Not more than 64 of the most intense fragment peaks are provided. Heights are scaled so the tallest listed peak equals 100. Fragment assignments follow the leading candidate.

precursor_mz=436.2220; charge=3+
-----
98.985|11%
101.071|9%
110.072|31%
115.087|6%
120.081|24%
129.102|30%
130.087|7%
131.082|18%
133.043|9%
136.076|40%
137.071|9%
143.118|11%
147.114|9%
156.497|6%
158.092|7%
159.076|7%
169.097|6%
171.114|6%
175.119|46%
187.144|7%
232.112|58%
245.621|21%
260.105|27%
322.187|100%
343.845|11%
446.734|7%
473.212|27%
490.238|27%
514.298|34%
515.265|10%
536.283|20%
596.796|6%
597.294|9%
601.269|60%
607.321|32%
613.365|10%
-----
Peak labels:
y1	175.119
y2	322.187
y4	536.283
y5	607.321
b4	473.212
b5	601.269
y1-17	158.092
internal-VA-28	143.118
internal-VA	171.114
imm. Q	101.071
imm. F	120.081
Peptide call: SRNDQVAVDFR
Assignment confidence: 99%
Formula: C54H87N19O19 | Monoisotopic mass: 1305.6426 Da | Precursor error: +1.2 ppm | Share of listed intensity explained: 45% | Bonds covered: 6 of 10 | Protein match: Argininosuccinate lyase (argH, Q9A683) | Taxon: Caulobacter vibrioides | Precursor neutral mass: 1305.644 Da

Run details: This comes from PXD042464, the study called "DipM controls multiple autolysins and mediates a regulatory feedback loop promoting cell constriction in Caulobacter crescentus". Material from Caulobacter vibrioides was analysed. Conditions of this sample: strain: NA1000 derivative; material: cells; extract: anti-FLAG co-immunoprecipitation after formaldehyde crosslinking. The sample was digested using trypsin. Mass spectrometer: Q Exactive Plus. Fragmentation method: HCD.